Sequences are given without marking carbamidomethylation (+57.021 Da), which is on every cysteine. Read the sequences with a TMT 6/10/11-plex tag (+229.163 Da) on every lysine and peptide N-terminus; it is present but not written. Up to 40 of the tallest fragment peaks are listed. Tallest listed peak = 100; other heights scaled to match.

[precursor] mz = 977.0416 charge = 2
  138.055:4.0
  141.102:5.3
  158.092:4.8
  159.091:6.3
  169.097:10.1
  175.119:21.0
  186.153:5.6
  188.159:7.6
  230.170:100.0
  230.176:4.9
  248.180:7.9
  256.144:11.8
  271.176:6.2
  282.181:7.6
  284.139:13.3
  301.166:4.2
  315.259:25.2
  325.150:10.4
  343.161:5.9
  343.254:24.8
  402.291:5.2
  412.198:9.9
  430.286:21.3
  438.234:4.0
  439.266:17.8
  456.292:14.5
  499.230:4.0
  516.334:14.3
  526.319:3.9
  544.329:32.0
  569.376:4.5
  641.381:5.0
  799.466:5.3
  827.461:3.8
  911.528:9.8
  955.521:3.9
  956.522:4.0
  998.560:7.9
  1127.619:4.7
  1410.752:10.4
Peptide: ISNPWQSPSGTLPALR
Estimated confidence: 99%
Close rivals: none
Chemical formula: C85[13C]4H142N23[15N]O25
Calculated mass: 1952.0683 Da
Mass error: +0.2 ppm
Cleavages seen: 10 of 15
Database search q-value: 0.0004
Measured neutral mass: 1952.069 Da
Explained peaks:
141.102	PA-CO internal
158.092	y1-NH3
159.091	W immonium
169.097	PA internal
175.119	y1
230.170	cleaved tag
256.144	PW-CO internal
271.176	y2-NH3
282.181	LPA internal
284.139	PW internal
315.259	a1
343.161	PSGT internal
343.254	b1
402.291	a2
412.198	PWQ internal
430.286	b2
439.266	y4-NH3
456.292	y4
499.230	PWQS internal
516.334	a3
526.319	b3-H2O
544.329	b3
569.376	y5
641.381	b4
799.466	a5
827.461	b5
911.528	y9
955.521	b6
956.522	b6 13C
998.560	y10

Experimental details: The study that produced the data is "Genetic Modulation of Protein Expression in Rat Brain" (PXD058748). Species: Rattus norvegicus. Whole brain lysed in urea, Lys-C and trypsin digestion, 11-plex or 16-plex TMT labelling, offline basic reversed-phase fractionation, acidic LC-MS/MS on Orbitrap Fusion. Experimental condition: material: whole brain. Proteolysis was carried out with trypsin. Fragmentation: HCD; instrument: Orbitrap Fusion.